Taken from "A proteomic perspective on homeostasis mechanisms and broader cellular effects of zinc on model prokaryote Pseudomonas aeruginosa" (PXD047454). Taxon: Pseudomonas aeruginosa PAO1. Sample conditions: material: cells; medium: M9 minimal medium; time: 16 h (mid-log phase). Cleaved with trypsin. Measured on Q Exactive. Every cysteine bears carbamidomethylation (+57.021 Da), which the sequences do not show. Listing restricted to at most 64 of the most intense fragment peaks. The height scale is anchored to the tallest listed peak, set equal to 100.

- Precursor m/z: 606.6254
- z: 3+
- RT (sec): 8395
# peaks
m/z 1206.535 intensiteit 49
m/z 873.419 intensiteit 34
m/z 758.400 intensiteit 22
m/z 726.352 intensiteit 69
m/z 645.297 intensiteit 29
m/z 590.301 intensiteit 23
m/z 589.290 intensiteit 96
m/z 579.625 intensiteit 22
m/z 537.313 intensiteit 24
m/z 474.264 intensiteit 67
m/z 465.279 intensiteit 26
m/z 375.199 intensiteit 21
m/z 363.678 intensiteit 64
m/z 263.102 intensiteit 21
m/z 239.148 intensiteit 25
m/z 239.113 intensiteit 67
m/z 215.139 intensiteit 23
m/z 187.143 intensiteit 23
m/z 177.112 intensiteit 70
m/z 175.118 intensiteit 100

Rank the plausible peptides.
HTLLM[Oxidation]FDAFHDVAER, probability 99%

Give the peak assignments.
y1 175.118, y5 589.290, y6 726.352, b2 239.113, y4 474.264, y6++ 363.678, y10 1206.535, y7 873.419, b4 465.279, internal-TL 215.139, internal-TL-CO 187.143, internal-FD 263.102, y3 375.199

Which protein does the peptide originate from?
Aconitate hydratase B (acnB, Q9I2V5), residues 121 to 135.

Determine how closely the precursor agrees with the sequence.
Using the theoretical m/z of 606.6262, one obtains an error of -1.3 ppm.

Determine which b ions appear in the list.
b2 and b4.